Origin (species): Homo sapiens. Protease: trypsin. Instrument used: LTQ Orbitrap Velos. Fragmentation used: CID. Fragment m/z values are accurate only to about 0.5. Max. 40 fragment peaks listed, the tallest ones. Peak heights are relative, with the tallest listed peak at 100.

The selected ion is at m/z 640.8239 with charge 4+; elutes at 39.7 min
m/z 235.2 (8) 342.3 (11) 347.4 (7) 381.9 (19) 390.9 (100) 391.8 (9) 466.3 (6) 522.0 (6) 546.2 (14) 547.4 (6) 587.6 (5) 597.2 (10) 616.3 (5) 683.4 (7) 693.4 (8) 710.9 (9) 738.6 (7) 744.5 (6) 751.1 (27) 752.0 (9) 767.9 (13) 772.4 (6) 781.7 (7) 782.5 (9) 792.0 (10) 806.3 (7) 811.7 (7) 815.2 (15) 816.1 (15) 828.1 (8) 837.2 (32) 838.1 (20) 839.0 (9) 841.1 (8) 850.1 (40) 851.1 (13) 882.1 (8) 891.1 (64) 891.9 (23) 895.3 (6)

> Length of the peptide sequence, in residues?
Number of residues: 22.

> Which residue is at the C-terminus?
K, lysine.

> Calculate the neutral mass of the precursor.
2559.266 Da, where the mass equals 4 times (m/z − 1.00728).

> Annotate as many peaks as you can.
y6(2+)	342.3
y7(2+)	390.9
y8(2+)	466.3
y5	546.2
y5 iso1	547.4
y15(3+)	597.2
y6	683.4
b12(2+)	693.4
y18(3+)	710.9
b13(2+)	751.1
b20(3+)	767.9
b7	772.4
y13(2+)	781.7
b15-H2O(2+)	882.1
b15(2+)	891.1

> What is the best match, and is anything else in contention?
* TSNKPLMIIHHLDEC[Trioxidation]PHSQALK (90%)